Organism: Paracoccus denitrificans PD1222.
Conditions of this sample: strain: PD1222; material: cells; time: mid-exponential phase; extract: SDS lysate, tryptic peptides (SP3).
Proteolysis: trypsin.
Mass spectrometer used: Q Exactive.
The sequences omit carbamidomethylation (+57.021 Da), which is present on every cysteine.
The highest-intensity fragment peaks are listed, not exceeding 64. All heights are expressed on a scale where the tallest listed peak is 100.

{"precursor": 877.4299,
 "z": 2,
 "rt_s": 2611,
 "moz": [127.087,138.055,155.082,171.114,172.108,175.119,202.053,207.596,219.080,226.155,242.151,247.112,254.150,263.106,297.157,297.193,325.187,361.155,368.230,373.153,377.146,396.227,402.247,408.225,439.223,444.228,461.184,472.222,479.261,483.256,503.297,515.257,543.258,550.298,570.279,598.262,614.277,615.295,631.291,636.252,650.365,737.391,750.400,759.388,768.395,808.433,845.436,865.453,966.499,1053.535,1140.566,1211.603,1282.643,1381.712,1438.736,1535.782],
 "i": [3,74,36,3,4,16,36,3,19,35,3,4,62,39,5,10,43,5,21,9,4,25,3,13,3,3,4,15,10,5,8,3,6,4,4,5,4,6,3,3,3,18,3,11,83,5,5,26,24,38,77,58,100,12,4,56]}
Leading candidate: AM[+15.9949]PGVAASSTGASFTQVR
Probability: 0.99
Runners-up: none found
Mods: oxidation on M2
Monoisotopic mass: 1752.8465 Da
Mass error: -0.7 ppm
Bond coverage: 15 of 17
Precursor neutral mass: 1752.845 Da
Fragment annotation: 155.082 b2-CH4SO, 171.114 internal VA, 175.119 y1, 219.080 b2, 242.151 internal VAA, 254.150 internal PGV, 325.187 internal PGVA, 373.153 b4, 396.227 internal PGVAA, 402.247 y3, 408.225 b5-CH4SO, 444.228 a5, 472.222 b5, 479.261 b6-CH4SO, 483.256 internal PGVAAS, 503.297 y4, 543.258 b6, 550.298 b7-CH4SO, 650.365 y5, 737.391 y6, 759.388 y16-H2O²⁺, 768.395 y16²⁺, 808.433 y7, 845.436 p-CH4SO²⁺, 865.453 y8, 966.499 y9, 1053.535 y10, 1140.566 y11, 1211.603 y12, 1282.643 y13, 1381.712 y14, 1438.736 y15, 1535.782 y16